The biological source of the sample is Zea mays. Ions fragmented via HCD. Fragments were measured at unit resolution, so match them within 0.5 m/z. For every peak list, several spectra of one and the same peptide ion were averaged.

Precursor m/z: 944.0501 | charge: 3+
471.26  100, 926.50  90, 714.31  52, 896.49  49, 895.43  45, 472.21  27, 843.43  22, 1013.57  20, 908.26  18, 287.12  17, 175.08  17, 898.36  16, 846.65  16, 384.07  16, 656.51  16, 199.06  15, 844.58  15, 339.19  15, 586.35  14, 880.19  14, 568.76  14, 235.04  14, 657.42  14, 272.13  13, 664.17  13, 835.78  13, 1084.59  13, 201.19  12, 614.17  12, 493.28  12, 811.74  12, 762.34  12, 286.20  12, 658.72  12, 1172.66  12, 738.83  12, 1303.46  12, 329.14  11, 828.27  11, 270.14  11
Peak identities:
471.26 y4
714.31 y7
895.43 y18-H2O²⁺
472.21 y4+i
843.43 y8
1013.57 y10
908.26 b9
175.08 y1
656.51 y14-H3PO4²⁺
844.58 y8+i
586.35 y5
235.04 b2
1084.59 y11
286.20 y2-NH3
329.14 y6²⁺
Likeliest peptide: M[Oxidation]SSSSDPEADAEPTSAS[Phospho]AAVEGADPAQR [very weak] / M[Oxidation]SSSSDPEADAEPTS[Phospho]ASAAVEGADPAQR [very weak] / M[Oxidation]SS[Phospho]SSDPEADAEPTSASAAVEGADPAQR [very weak] / M[Oxidation]SSS[Phospho]SDPEADAEPTSASAAVEGADPAQR [very weak]
The fragments leave the site open.